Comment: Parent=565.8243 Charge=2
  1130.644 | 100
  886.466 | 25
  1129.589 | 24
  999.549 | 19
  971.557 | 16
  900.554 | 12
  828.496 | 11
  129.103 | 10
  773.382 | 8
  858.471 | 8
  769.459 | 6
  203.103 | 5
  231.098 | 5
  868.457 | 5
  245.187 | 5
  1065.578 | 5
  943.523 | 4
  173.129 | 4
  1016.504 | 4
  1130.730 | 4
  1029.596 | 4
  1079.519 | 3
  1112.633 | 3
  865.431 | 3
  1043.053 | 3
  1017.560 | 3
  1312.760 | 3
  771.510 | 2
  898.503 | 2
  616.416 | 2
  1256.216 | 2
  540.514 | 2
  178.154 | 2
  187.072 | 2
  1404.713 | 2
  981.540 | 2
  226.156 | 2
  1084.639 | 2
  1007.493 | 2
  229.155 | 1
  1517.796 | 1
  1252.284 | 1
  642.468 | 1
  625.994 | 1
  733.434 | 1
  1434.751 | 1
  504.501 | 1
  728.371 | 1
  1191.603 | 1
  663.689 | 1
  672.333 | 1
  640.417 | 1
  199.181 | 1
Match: TEEERKIIL (prob. 99%)
Chemical formula: C49H87N13O17 | Cleavages seen: 7 of 8 | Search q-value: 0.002 | Organism: Homo sapiens | Order not fixed by the main ion series: R5-K6
Annotation:
m/z 245.187: y2
m/z 642.468: y5
m/z 771.510: y6
m/z 900.554: y7
m/z 1029.596: y8
m/z 231.098: b2
m/z 773.382: b6
m/z 886.466: b7
m/z 999.549: b8
m/z 868.457: b7-H2O
m/z 981.540: b8-H2O
m/z 203.103: a2
m/z 858.471: a7
m/z 971.557: a8
m/z 1130.644: precursor

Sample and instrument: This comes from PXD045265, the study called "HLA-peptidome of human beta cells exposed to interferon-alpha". The biological source of the sample is Homo sapiens. The sample: strain: ECN90 beta-cell line; material: pancreatic beta cells; treatment: interferon-alpha; fraction: odd HPLC fractions pool. Data were acquired on peptides that had not been treated with a protease. Acquired on Q Exactive HF.